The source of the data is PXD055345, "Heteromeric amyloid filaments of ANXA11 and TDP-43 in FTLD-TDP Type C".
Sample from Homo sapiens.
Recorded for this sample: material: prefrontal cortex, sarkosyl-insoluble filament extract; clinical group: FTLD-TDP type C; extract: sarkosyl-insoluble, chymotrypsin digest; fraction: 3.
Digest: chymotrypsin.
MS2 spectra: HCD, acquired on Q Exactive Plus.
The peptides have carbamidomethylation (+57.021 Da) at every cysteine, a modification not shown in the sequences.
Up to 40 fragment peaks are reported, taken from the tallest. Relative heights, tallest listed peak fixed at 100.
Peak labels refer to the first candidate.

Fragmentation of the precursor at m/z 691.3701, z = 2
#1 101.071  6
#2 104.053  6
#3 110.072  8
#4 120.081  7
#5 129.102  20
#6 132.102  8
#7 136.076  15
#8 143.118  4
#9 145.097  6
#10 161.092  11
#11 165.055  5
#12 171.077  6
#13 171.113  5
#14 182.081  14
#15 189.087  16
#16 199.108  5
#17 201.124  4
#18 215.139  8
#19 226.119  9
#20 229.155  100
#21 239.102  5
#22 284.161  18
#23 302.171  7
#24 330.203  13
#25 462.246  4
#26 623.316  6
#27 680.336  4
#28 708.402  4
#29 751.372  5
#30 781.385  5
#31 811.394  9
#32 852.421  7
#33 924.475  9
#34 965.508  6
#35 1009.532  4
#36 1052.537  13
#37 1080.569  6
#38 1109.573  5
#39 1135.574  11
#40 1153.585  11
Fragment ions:
101.071,imm Q
110.072,imm H
132.102,y1
161.092,a2
171.077,b2-18
171.113,int(TP-28)
189.087,b2
199.108,int(TP)
201.124,int(SL)
229.155,y2
284.161,b3-18
302.171,b3
330.203,y3
708.402,y6
811.394,b8
924.475,b9
1009.532,y9
1052.537,b10
1080.569,y10
1135.574,b11-18
1153.585,b11
Possible identities:
1. TSLADSVHLQTPL | near certain
PTMs: none; Molecular formula: C60H100N16O21; Theoretical neutral mass: 1380.7249 Da; Explained intensity: 66%; Bond coverage: 9 of 12; Residues the ladder does not order: T1-S2, D5-V7